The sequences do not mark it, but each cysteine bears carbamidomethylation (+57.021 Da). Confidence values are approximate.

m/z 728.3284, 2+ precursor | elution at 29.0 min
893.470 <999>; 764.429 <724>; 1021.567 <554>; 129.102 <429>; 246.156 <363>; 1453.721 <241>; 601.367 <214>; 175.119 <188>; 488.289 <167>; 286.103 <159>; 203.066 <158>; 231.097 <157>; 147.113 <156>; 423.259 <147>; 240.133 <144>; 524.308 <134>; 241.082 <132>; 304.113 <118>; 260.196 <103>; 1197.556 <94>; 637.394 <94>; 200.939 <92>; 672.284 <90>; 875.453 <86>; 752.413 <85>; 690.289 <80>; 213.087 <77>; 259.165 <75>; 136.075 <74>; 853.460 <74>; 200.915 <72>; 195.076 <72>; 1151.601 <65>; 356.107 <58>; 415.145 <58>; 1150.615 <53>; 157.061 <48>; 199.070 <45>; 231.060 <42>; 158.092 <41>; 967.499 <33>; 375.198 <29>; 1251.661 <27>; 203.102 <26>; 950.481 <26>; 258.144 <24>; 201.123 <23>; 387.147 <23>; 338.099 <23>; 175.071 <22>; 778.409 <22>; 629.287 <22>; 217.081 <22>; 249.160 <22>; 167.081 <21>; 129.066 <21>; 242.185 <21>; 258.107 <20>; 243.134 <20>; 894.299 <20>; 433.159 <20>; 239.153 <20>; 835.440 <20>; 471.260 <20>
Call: EEDDNTDLTYLK
Posterior probability: 0.99
Also possible: n/a
Monoisotopic mass: 1454.6413 Da
Precursor mass error: +0.7 ppm
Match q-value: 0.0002
From protein: Melanotransferrin (413167, A0A7M7R699)
Peak assignments: 147.113 is y1; 260.196 is y2; 423.259 is y3; 524.308 is y4; 637.394 is y5; 752.413 is y6; 853.460 is y7; 967.499 is y8; 1197.556 is y10; 129.102 is y1-H2O; 242.185 is y2-H2O; 835.440 is y7-H2O; 950.481 is y8-NH3; 241.082 is b2-H2O; 356.107 is b3-H2O; 231.097 is a2; 136.075 is immonium Y
Looks chimeric with: SDTEKEYILEAR/2 at m/z 727.36, with 175.119 is y1; 203.066 is b2; 246.156 is y2; 304.113 is b3; 375.198 is y3; 433.159 is b4; 601.367 is y5; 690.289 is b6; 764.429 is y6; 893.470 is y7; 1021.567 is y8; 1150.615 is y9; 1251.661 is y10

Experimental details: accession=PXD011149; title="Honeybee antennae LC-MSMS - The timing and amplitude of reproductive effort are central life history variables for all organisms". Sample species: Apis mellifera. Nurse bee antennae homogenized in liquid nitrogen, urea/thiourea/CHAPS lysis, trypsin digestion, high pH reversed-phase fractionation into 7 fractions; nano-LC-MS/MS on Q Exactive HF with EASY-nLC 1200; label-free quantification in PEAKS. Digested with trypsin.